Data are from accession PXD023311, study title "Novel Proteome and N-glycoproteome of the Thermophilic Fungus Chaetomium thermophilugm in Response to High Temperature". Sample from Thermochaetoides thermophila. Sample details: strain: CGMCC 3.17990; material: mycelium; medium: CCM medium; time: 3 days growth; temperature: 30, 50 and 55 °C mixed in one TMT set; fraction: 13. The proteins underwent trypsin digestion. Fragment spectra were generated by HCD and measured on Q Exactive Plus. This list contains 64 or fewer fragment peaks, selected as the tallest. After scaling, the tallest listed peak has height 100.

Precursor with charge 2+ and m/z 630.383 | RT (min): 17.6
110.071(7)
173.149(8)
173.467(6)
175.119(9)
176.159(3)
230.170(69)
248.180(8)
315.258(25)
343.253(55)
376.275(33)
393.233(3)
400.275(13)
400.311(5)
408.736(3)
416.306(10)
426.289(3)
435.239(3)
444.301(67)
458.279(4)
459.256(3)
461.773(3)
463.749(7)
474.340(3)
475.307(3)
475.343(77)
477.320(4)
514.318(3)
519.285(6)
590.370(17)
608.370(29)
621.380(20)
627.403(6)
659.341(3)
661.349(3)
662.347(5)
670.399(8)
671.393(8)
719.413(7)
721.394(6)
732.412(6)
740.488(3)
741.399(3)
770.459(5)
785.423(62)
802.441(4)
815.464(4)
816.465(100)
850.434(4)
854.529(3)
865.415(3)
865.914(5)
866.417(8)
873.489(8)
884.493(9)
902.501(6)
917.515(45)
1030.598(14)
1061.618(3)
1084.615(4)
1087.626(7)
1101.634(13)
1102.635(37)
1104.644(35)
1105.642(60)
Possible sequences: {"[+229.1629]-LTPEDVK[+229.1629]": 0.99}
PTMs: a TMT 6/10/11-plex tag on the N-terminus and a TMT 6/10/11-plex tag on K7; Calculated monoisotopic mass: 1258.7538 Da; Backbone bonds with an ion: 6 of 6; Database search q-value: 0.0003; Organism: Chaetomium thermophilum; Order not shown by the fragments: none
Assignments: {"376.275": "y(1)", "475.343": "y(2)", "590.370": "y(3)", "719.413": "y(4)", "816.465": "y(5)", "408.736": "y(5)++", "917.515": "y(6)", "459.256": "y(6)++", "343.253": "b(1)", "444.301": "b(2)", "670.399": "b(4)", "785.423": "b(5)", "884.493": "b(6)", "426.289": "b(2)-H2O", "315.258": "a(1)", "416.306": "a(2)", "621.380": "p-H2O++", "230.170": "tag ion"}